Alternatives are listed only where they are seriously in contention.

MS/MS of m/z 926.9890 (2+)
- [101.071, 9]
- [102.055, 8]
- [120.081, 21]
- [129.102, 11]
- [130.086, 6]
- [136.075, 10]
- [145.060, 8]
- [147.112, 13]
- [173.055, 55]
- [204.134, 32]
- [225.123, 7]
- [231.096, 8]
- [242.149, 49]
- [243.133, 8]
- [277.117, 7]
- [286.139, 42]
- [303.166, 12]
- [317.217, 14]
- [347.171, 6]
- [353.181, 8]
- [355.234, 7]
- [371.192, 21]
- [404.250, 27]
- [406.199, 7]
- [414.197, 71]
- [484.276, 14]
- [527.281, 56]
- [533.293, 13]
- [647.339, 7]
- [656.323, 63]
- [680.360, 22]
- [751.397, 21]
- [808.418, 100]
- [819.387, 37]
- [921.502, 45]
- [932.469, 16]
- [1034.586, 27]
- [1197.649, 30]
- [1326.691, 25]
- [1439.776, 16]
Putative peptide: [+43.0058]-ELQLEYLLGAFESLGK (very strong, 99%)
Calculated monoisotopic mass: 1851.9618 Da; Mass error: +0.9 ppm; Share of listed intensity explained: 96%; Cleavages seen: 15 of 15; Source protein: Proteasome adapter and scaffold protein ECM29 (ECPAS, Q5VYK3); Location: 1686-1701; Species: Homo sapiens; Neutral mass: 1851.963 Da
What each peak is:
mz,ion
101.071,imm(Q)
102.055,imm(E)
120.081,imm(F)
129.102,y1-H2O+
130.086,y1-NH3+
136.075,imm(Y)
145.060,a1+
147.112,y1+
173.055,b1+
204.134,y2+
225.123,int(LE-H2O)
242.149,int(LQ)
243.133,int(LE)
277.117,int(FE)
286.139,b2+
317.217,y3+
353.181,int(QLE-H2O)
355.234,int(LQL)
371.192,int(QLE)
404.250,y4+
406.199,int(LEY)
414.197,b3+
484.276,int(LQLE)
527.281,b4+
533.293,y5+
656.323,b5+
680.360,y6+
751.397,y7+
808.418,y8+
819.387,b6+
921.502,y9+
932.469,b7+
1034.586,y10+
1197.649,y11+
1326.691,y12+
1439.776,y13+

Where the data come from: The sample derives from Homo sapiens. Conditions of this sample: material: cell line; strain: 59M. The peptides come from proteins digested with trypsin. The fragmentation method was HCD.